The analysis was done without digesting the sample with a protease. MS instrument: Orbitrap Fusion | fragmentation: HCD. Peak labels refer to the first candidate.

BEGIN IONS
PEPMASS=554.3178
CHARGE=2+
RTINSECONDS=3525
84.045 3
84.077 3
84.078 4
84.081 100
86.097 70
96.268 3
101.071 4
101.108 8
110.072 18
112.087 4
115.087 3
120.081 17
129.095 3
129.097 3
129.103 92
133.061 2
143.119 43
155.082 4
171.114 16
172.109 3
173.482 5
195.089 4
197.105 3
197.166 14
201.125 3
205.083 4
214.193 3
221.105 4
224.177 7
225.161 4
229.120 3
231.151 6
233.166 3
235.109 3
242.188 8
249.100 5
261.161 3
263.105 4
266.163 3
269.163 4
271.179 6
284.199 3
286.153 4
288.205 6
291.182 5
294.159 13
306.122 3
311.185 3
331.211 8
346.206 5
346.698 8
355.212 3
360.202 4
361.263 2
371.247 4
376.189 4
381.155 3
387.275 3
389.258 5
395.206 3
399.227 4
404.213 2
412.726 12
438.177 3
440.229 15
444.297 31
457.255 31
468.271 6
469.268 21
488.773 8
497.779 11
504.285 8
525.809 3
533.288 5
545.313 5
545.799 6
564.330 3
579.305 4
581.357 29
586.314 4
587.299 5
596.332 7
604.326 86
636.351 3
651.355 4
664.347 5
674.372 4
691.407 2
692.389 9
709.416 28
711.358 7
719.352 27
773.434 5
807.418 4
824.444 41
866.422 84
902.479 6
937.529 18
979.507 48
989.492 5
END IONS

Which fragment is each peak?
288.21 [y2], 387.28 [y3], 444.30 [y4], 581.36 [y5], 291.18 [y5++], 709.42 [y6], 355.21 [y6++], 824.44 [y7], 412.73 [y7++], 937.53 [y8], 469.27 [y8++], 525.81 [y9++], 171.11 [b2], 284.20 [b3], 399.23 [b4], 664.35 [b6], 488.77 [b9++], 271.18 [y2-NH3], 564.33 [y5-NH3], 692.39 [y6-NH3], 346.70 [y6-NH3++], 807.42 [y7-NH3], 404.21 [y7-NH3++], 143.12 [a2], 636.35 [a6], 545.31 [p-H2O++], 294.16 [internal HGV], 381.16 [internal DQH], 438.18 [internal DQHG], 84.05 [immonium Q-NH3], 86.10 [immonium L/I], 101.07 [immonium Q], 110.07 [immonium H], 112.09 [immonium R-NH3]

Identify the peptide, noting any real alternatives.
1. GLLDQHGVRL, probability 0.99
Further peaks fit a co-eluting peptide: KLFDFPGRGA, charge 2, m/z 554.30; its peaks: 242.19 [b2], 360.20 [y4], 389.26 [b3], 457.26 [y5], 504.29 [b4], 604.33 [y6], 651.36 [b5], 719.35 [y7], 866.42 [y8], 979.51 [y9]